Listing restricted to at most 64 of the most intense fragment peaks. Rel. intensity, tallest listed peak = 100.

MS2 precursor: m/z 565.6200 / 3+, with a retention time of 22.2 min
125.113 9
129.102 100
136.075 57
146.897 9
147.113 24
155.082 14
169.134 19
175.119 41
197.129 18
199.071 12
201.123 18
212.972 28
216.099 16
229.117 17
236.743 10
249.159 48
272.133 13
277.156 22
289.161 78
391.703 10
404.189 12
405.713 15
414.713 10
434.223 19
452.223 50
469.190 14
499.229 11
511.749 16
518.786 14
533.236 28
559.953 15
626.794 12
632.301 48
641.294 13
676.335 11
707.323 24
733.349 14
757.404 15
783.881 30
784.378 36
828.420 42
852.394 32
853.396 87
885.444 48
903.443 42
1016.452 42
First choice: KTNVETHGPVVEDNR [high]
Theoretical neutral mass: 1693.8384 Da; Precursor error: -0.1 ppm; Cleavages seen: 12 of 14; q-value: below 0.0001; Protein: von Willebrand factor A domain-containing protein 5A (VWA5A, F1N0E6); Organism: Bos taurus; Order not shown by the fragments: E5-T6, P9-V10
Annotation: {"y1": 175.119, "y2-NH3": 272.133, "y2": 289.161, "y3": 404.189, "b7(2+)": 405.713, "y7(2+)": 414.713, "b8(2+)": 434.223, "y9(2+)": 511.749, "y4": 533.236, "prec-NH3(3+)": 559.953, "y11(2+)": 626.794, "y5": 632.301, "y12(2+)": 676.335, "y13(2+)": 733.349, "y14(2+)": 783.881, "y14(2+) 13C": 784.378, "y7": 828.420, "y8": 885.444}

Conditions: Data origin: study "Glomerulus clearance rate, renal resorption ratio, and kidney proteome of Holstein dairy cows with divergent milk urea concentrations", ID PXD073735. The sample is from Bos taurus. The sample: strain: German Holstein; material: kidney cortex and medulla; medium: total mixed ration, 15% crude protein. Proteins were proteolysed with trypsin. The mass spectrometer was Q Exactive HF.